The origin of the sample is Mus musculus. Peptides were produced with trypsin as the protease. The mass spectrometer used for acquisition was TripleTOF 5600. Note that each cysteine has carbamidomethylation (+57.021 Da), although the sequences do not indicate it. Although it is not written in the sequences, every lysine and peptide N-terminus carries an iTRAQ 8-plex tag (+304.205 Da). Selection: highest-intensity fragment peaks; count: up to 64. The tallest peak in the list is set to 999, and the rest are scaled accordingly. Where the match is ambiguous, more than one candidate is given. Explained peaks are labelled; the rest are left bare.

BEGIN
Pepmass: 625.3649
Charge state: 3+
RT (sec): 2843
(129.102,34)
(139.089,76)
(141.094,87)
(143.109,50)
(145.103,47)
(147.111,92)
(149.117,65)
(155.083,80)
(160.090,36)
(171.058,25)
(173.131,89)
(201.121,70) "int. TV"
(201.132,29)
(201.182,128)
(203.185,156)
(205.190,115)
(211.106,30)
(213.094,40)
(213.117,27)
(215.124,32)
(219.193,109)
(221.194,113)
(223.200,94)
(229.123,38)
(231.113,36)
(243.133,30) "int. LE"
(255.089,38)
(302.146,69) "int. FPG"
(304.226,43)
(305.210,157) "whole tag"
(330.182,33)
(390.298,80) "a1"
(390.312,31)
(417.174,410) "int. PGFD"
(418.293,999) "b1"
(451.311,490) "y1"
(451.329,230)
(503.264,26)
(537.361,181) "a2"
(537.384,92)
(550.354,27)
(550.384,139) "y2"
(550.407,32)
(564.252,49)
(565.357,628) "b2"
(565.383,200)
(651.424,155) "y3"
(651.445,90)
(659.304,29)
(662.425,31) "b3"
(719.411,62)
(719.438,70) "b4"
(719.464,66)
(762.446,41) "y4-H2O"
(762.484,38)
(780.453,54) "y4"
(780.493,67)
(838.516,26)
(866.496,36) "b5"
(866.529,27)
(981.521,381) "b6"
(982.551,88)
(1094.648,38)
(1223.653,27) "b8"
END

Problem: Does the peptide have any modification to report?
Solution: No, none.

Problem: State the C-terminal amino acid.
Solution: Lysine, K.

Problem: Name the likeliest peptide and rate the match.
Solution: LFPGFDLETVK - high, 99%

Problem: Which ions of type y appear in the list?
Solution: y1, y2, y3 and y4.

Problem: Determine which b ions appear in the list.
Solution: b1, b2, b3, b4, b5, b6 and b8.

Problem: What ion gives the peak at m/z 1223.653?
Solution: m/z 1223.653 is assigned as b8, that is, the first 8 residues (LFPGFDLE), charge 1+.

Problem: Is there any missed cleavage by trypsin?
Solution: No site was missed.